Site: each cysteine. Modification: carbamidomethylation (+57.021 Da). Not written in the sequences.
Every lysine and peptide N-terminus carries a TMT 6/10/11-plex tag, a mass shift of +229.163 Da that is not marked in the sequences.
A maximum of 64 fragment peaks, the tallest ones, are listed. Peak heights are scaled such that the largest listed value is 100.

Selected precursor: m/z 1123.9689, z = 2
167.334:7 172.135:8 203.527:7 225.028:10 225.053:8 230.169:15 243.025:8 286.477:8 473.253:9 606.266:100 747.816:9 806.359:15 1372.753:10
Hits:
- QDSMDFSNEWGDPSSCR (low)
Fragment assignments:
230.169: intact tag
473.253: b2
606.266: y5
806.359: b5

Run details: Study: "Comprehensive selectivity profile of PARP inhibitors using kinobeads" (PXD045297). The sample material stems from Homo sapiens. Sample details: material: lysate mix of HEK293, K-562, HepG2 cells and placenta; method: kinobeads pull-down, TMT labelled. The digest was prepared with trypsin.